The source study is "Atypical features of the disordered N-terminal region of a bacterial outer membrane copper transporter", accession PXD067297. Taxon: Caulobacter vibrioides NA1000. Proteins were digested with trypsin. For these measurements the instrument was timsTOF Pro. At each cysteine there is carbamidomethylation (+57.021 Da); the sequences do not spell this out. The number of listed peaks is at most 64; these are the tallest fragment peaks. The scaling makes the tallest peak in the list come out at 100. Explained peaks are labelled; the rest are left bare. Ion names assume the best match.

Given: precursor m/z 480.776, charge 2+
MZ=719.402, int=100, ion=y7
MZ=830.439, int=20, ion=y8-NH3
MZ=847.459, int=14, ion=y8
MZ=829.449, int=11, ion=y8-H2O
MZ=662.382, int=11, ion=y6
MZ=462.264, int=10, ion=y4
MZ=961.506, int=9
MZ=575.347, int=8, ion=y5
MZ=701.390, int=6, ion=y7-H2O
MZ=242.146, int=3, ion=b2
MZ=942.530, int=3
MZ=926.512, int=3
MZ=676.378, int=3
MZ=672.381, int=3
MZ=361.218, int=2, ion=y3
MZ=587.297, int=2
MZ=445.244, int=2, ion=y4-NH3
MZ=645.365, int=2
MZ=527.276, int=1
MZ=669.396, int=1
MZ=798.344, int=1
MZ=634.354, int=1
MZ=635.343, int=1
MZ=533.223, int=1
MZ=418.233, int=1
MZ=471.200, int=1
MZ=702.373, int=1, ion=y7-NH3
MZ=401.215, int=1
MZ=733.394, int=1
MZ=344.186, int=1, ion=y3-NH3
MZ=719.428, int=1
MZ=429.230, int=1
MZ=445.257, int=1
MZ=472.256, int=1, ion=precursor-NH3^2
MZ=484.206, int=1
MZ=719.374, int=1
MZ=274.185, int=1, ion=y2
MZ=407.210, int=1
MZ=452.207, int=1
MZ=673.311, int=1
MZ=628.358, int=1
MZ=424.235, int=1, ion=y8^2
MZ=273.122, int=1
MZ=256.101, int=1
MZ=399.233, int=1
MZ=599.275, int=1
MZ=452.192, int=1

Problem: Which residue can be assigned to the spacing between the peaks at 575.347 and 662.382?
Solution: The interval measures 87.035 and matches serine (S), residue mass 87.032.

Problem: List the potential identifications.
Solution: LQGSLTSVR
Conf.: 99%

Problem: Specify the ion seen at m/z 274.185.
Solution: The ion y2 accounts for m/z 274.185: the last 2 residues (VR), charge 1+.

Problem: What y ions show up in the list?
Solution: y2, y3, y4, y5, y6, y7 and y8.